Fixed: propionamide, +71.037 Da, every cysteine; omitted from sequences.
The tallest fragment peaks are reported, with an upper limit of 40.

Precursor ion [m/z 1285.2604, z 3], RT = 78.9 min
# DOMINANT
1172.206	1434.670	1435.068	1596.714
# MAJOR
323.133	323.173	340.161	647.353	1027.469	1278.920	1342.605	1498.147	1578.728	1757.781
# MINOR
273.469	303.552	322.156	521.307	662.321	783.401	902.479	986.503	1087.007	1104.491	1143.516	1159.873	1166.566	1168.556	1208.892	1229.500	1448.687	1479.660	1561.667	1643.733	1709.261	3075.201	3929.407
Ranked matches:
1) NPQPPQPQVPETPWADEGGSVYHLSDEDFDQFVK: fairly confident, 90%
Modified residues: none; Calculated monoisotopic mass: 3852.7544 Da; Precursor mass error: +1.3 ppm; Intensity explained: 47%; Bond coverage: 10 of 33; Source protein: Protein disulfide-isomerase A5 (PDIA5, Q2KIL5); Species: Bos taurus; Precursor neutral mass: 3852.759 Da; Order taken from the database: N1-Q3, P5-Q6, P7-V9, P10-Y22, S25-D26, E27-D28, F29-D30, Q31-K34
Annotation: 1172.206: y31^3, 1596.714: y28^2, 1757.781: y31^2, 340.161: b3, 323.133: b3-17, 1027.469: y8, 1342.605: y11, 986.503: b9, 1479.660: y12, 662.321: b6, 783.401: y6, 1229.500: y10, 1709.261: y30^2, 521.307: y4, 322.156: b3-18

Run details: In terms of species, the sample is from Bos taurus. The sample: strain: German Holstein; material: kidney cortex and medulla; medium: total mixed ration, 15% crude protein. Digestion was done with trypsin. The instrument used was Q Exactive HF.